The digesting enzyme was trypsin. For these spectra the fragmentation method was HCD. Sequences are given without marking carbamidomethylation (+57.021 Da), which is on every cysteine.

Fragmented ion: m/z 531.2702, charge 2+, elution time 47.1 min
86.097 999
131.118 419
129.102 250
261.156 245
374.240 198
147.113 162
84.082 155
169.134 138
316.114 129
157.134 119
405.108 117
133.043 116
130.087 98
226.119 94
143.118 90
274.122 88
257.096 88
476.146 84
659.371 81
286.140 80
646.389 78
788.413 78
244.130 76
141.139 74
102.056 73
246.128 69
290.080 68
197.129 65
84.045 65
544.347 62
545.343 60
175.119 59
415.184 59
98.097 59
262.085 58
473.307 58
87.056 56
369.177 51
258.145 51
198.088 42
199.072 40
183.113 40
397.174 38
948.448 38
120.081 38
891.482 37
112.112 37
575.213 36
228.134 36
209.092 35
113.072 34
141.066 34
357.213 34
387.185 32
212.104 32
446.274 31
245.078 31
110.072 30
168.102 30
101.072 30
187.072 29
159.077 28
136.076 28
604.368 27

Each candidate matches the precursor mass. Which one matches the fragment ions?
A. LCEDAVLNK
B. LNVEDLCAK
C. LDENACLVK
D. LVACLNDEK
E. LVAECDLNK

Answer A: LCEDAVLNK.

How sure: 0.99
Assigned peaks:
ion	m/z
E-H2O immonium	84.045
K-NH3 immonium	84.082
L/I immonium	86.097
N immonium	87.056
E immonium	102.056
y1-H2O	129.102
y1-NH3	130.087
C(cam) immonium	133.043
y1	147.113
y2-NH3	244.130
a2	246.128
y2	261.156
b2	274.122
int DAV	286.140
int EDA	316.114
y3-NH3	357.213
y3	374.240
int CED	405.108
int EDAV	415.184
y4	473.307
int CEDA	476.146
y5	544.347
y6	659.371
y7	788.413
y8	948.448